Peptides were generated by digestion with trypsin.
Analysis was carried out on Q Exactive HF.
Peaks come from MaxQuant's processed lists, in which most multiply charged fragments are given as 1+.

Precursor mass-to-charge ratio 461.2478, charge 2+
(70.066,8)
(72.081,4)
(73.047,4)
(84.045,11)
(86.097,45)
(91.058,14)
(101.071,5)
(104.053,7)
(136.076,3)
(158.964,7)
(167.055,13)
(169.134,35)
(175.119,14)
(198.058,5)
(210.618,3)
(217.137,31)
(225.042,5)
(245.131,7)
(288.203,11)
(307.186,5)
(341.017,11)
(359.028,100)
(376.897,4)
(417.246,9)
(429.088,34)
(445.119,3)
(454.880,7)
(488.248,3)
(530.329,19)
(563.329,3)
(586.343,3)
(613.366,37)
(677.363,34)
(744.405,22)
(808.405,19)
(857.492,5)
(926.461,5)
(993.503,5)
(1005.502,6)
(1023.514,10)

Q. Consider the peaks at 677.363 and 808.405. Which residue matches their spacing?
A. Peak-to-peak difference 131.042; matches methionine (M), residue mass 131.040.

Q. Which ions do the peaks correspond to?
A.
y1 +R: 175.119
y2 +I: 288.203
y3 +E: 417.246
y4 +L: 530.329
y5 +M(+15.99): 677.363
y6 +M: 808.405
b2 +LM: 245.131
y5-CH4SO: 613.366
y6-CH4SO: 744.405
a2: 217.137
imm. E-H2O: 84.045
imm. L/I: 86.097
imm. M: 104.053

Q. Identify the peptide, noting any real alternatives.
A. LMM(+15.99)LEIR
Confidence in the match: confident